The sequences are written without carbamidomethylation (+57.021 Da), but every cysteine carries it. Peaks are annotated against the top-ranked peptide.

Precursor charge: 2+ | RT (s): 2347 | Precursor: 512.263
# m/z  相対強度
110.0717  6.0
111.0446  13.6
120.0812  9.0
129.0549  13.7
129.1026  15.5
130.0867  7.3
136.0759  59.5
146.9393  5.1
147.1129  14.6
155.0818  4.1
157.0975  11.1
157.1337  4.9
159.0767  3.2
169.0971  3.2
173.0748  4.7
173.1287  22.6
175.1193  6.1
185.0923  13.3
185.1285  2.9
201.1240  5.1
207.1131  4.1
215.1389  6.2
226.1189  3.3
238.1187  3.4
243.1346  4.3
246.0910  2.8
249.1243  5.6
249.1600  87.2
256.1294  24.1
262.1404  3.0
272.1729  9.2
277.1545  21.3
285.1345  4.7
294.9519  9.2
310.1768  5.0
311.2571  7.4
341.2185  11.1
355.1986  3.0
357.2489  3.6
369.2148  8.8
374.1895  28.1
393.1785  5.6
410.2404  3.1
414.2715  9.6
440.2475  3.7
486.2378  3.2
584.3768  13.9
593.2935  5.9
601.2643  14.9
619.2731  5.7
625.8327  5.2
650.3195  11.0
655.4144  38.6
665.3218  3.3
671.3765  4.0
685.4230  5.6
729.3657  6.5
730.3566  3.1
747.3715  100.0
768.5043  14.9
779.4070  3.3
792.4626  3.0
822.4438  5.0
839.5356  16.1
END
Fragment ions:
mz,ion
129.1026,y1-H2O
130.0867,y1-NH3
136.0759,imm. Y
147.1129,y1
155.0818,internal PG
173.1287,internal SL-CO
201.1240,internal SL
249.1600,a2
262.1404,y2
277.1545,b2
355.1986,internal PGSL
374.1895,y7²⁺
393.1785,y3
486.2378,internal PGSLM
593.2935,y5
601.2643,internal PGSLMD
650.3195,y6
729.3657,y7-H2O
747.3715,y7
First choice: IYPGSLMDK (prob. 99%)
Mods: none
Chemical formula: C46H74N10O14S
Bond coverage: 6 of 8
Protein: VWFA and cache domain-containing protein 1 (CACHD1, Q5VU97)
Protein positions: 742-750
Residues whose order the peaks leave open: I1-Y2, S5-L6

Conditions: The sample derives from Homo sapiens. For digestion, trypsin was used. Fragment ions were generated by HCD.